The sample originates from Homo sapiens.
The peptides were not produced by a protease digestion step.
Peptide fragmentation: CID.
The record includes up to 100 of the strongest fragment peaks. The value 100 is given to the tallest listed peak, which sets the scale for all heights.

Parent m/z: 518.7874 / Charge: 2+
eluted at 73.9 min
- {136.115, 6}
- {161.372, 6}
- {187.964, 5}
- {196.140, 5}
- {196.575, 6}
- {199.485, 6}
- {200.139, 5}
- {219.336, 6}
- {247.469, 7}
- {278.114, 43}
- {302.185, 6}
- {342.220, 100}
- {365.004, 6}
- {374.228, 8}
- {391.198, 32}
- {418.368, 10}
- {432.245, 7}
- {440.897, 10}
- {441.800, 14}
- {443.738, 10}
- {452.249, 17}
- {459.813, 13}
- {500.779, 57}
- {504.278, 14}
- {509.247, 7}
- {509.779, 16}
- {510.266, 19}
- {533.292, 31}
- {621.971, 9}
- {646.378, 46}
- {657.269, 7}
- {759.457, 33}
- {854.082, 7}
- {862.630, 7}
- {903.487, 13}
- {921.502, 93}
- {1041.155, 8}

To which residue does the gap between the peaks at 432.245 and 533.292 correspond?
The step is 101.047; threonine (T) has residue mass 101.048 and matches it.

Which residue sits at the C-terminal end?
P, that is, proline.

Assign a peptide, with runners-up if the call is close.
#1 YNILTKSTP | near certain, 99%

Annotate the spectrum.
  921.50 b8
  646.38 y6
  278.11 b2
  759.46 y7
  391.20 b3
  533.29 y5
  510.27 p-NH3^2
  452.25 b8-H2O^2
  509.78 p-H2O^2
  504.28 b4
  903.49 b8-H2O
  432.25 y4

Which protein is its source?
Retinoid-inducible serine carboxypeptidase (SCPEP1, Q9HB40), residues 270 to 278.

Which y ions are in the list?
y4, y5, y6 and y7.

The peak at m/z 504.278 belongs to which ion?
What appears at m/z 504.278 is b4, namely the first 4 residues (YNIL), charge 1+.

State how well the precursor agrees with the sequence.
The m/z should be 518.7873 in theory, so the error is +0.2 ppm.